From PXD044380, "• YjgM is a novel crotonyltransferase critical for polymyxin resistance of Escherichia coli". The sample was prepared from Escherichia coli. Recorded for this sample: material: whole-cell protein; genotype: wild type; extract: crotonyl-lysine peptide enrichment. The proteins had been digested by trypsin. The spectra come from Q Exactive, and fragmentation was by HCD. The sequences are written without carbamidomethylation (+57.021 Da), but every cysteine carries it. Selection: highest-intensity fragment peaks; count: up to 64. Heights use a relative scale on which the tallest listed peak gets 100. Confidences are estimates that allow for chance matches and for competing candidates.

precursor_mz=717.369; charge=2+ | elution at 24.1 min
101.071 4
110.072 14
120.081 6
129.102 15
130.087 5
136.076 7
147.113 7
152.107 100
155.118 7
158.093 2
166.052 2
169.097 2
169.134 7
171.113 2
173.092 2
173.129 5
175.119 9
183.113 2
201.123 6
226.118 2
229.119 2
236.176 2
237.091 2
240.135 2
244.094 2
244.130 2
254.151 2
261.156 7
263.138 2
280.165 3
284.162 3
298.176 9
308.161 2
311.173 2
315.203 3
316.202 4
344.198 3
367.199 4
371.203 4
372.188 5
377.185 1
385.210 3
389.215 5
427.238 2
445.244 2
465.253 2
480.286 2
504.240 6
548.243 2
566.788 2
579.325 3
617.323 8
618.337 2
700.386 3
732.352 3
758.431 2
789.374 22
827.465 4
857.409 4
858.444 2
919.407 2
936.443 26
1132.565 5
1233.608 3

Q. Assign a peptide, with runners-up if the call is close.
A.
1. LSTK(+68.03)FGDLDQNK | confident, 99%

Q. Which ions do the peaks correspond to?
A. 101.071 immonium Q; 120.081 immonium F; 129.102 y1-H2O; 130.087 y1-NH3; 147.113 y1; 173.129 a2; 183.113 b2-H2O; 201.123 b2; 244.130 y2-NH3; 261.156 y2; 284.162 b3-H2O; 367.199 int(STK(+68.03)-H2O); 371.203 y3-H2O; 372.188 y3-NH3; 385.210 int(STK(+68.03)); 389.215 y3; 427.238 int(TK(+68.03)F-H2O); 445.244 int(TK(+68.03)F); 480.286 b4-H2O; 504.240 y4; 566.788 y9++; 617.323 y5; 732.352 y6; 789.374 y7; 919.407 y8-NH3; 936.443 y8; 1132.565 y9; 1233.608 y10

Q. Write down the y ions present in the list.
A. y1, y2, y3, y4, y5, y6, y7, y8, y9 and y10.

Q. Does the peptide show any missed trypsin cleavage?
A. None present.

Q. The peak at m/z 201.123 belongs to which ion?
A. m/z 201.123 = b2; the first 2 residues (LS), charge 1+.

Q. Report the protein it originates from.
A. tRNA sulfurtransferase (thiI, P77718), residues 439 to 450.